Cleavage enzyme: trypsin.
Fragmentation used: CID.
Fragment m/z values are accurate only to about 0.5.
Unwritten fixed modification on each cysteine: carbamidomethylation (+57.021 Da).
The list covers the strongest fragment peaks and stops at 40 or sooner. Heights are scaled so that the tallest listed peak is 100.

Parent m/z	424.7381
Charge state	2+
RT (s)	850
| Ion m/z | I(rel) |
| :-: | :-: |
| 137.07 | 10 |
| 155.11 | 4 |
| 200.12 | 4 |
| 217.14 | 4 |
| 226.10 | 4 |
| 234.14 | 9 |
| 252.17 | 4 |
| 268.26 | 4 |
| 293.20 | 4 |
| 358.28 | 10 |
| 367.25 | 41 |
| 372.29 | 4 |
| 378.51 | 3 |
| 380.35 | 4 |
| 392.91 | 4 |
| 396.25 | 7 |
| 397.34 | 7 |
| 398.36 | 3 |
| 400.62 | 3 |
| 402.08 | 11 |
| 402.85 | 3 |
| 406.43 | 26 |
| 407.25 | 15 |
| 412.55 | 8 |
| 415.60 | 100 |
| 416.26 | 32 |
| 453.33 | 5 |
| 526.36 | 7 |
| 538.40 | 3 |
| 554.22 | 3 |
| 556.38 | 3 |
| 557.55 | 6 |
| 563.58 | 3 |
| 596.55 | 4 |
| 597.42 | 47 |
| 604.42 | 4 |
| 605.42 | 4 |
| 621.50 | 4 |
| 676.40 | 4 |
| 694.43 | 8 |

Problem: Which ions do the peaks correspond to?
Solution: 155.11 (y1), 397.34 (y3), 526.36 (y4), 597.42 (y5), 367.25 (y6²⁺), 252.17 (b2), 694.43 (b6), 137.07 (y1-H2O), 380.35 (y3-NH3), 358.28 (y6-H2O²⁺), 234.14 (b2-H2O), 676.40 (b6-H2O), 415.60 (prec-H2O²⁺)

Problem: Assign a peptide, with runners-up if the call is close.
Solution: DK(+8.01)AEIEK(+8.01) - 0.99

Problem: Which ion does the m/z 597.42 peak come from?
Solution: Ion y5 is the peak at m/z 597.42: the last 5 residues (AEIEK), charge 1+.

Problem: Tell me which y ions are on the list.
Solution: y1, y3, y4, y5 and y6.

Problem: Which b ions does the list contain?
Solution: b2 and b6.